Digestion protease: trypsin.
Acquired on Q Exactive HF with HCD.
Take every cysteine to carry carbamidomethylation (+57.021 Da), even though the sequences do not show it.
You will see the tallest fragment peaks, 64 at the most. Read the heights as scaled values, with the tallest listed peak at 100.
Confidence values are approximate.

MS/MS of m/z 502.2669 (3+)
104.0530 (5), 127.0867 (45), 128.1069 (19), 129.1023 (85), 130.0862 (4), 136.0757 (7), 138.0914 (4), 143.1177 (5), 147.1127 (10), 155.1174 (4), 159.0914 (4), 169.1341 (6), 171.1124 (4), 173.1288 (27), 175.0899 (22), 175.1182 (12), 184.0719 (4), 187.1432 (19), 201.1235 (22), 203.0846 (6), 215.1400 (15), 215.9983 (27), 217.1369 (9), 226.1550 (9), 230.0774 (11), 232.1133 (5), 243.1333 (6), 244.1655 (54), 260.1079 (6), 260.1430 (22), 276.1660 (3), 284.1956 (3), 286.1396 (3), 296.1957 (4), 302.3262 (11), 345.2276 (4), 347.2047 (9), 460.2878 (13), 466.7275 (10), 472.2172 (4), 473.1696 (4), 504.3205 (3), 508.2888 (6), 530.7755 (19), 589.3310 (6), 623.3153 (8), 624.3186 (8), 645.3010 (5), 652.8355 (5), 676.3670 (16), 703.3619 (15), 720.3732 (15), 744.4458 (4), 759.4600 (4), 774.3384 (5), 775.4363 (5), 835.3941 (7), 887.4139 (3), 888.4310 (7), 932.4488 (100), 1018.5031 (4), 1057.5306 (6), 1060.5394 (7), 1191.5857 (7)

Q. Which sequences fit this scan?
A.
#1 VTIMKPDMELATR | 99%

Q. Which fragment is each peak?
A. {"104.05": "imm M", "173.13": "a2", "175.12": "y1", "201.12": "b2", "276.17": "y2", "296.20": "b3-H2O", "347.20": "y3", "460.29": "y4", "466.73": "y8²⁺", "473.17": "internal-PDME", "530.78": "y9²⁺", "589.33": "y5", "652.84": "y11²⁺", "703.36": "y12²⁺", "720.37": "y6", "835.39": "y7", "932.45": "y8", "1060.54": "y9", "1191.59": "y10"}

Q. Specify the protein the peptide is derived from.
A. Histone H3 (QR46_0952, A0A132NYB8), residues 121 to 133.

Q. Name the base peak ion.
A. Ion: y8. m/z: 932.4488. Corresponds to the last 8 residues (PDMELATR), charge 1+.

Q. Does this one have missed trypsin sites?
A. Missed cleavages: none.